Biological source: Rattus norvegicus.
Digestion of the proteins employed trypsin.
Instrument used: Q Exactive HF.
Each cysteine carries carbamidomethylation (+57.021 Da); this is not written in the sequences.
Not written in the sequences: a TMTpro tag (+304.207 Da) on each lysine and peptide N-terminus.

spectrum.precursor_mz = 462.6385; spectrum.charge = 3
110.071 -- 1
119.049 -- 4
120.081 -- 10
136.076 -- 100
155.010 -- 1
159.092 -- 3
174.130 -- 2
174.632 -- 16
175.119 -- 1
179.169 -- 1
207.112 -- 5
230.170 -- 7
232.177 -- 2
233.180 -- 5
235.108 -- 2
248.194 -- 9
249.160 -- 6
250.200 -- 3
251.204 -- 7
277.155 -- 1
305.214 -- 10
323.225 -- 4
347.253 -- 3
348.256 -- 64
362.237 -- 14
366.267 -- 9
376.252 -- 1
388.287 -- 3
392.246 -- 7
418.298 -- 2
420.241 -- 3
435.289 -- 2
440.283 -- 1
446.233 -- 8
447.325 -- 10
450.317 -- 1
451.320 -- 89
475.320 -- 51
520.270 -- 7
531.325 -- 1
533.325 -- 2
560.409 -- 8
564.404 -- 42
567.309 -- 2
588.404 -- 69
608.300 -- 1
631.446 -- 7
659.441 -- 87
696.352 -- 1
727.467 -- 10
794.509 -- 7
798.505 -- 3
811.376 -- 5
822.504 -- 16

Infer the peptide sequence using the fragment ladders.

The precursor sits at m/z 462.6385 with charge 3+, so the neutral mass is 1384.894 Da.

In the y series, reading runs from the C-terminus and begins at water plus a proton (19.018):
y1 451.320: +432.302 = K(+304.21)
y2 564.404: +113.084 = L/I
y3 727.467: +163.063 = Y
y4 798.505: +71.038 = A
Last y ion to MH+: 587.40 = a gap, not read here

b-ion series, N-terminus onward, starting at 1.007 (a proton):
b1 362.237: +361.230 = G with the terminal +304.21
b2 475.320: +113.083 = L/I
b3 588.404: +113.084 = L/I
b4 659.441: +71.037 = A
b5 822.504: +163.063 = Y
The gap from the last b ion to the whole peptide (MH+, less water) is 545.39, which corresponds to a gap consistent with K(+304.21) + L/I

The match is GLLAYLK (calculated mass 1384.894 Da). The ladders do not distinguish L from I.

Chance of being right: 0.99
Peak assignments:
- 136.076: Imm-Y
- 207.112: AY-CO internal
- 235.108: AY internal
- 249.160: YL-CO internal
- 277.155: YL internal
- 305.214: cleaved tag
- 362.237: b1
- 447.325: a2
- 451.320: y1
- 475.320: b2
- 560.409: a3
- 564.404: y2
- 588.404: b3
- 631.446: a4
- 659.441: b4
- 727.467: y3
- 794.509: a5
- 798.505: y4
- 822.504: b5